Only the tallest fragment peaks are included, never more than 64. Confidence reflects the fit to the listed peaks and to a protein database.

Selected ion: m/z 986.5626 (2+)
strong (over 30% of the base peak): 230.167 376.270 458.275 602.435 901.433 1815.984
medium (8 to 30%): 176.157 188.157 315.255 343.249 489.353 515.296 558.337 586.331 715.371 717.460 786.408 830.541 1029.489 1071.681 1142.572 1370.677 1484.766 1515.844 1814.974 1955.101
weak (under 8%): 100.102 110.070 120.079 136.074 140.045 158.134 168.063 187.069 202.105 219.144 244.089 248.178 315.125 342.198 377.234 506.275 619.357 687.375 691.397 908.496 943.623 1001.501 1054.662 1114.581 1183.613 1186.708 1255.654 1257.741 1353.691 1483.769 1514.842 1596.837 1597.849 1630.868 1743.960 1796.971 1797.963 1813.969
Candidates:
1) [+229.1629]-LDGAEADQIIDLLK[+229.1629] (confidence 90%)
Mods: a TMT 6/10/11-plex tag on the N-terminus and a TMT 6/10/11-plex tag on K14
Chemical formula: C82[13C]8H152N18[15N]2O28
Monoisotopic mass: 1971.1294 Da
Matched intensity: 73%
Bonds covered: 13 of 13
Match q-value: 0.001
From protein: EF-hand domain-containing protein (NEMVEDRAFT_v1g211472, A7SFH0)
Residues: 96-109
Residues the ladder does not order: none
Matched peaks: 187.069 is internal AD; 230.167 is cleaved tag; 244.089 is internal DQ; 315.125 is internal ADQ; 315.255 is a1; 342.198 is internal IID; 343.249 is b1; 376.270 is y1; 458.275 is b2; 489.353 is y2; 515.296 is b3; 558.337 is a4; 586.331 is b4; 602.435 is y3; 687.375 is a5; 715.371 is b5; 717.460 is y4; 786.408 is b6; 830.541 is y5; 901.433 is b7; 943.623 is y6; 1001.501 is a8; 1029.489 is b8; 1054.662 is y7-17; 1071.681 is y7; 1114.581 is a9; 1142.572 is b9; 1186.708 is y8; 1255.654 is b10; 1257.741 is y9; 1370.677 is b11; 1483.769 is b12; 1514.842 is y12; 1596.837 is b13

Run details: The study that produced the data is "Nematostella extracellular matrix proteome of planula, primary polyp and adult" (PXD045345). The sample under study is from Nematostella vectensis. The sample: material: decellularized mesoglea (extracellular matrix). Peptides were produced with trypsin as the protease. Spectrometer: Q Exactive.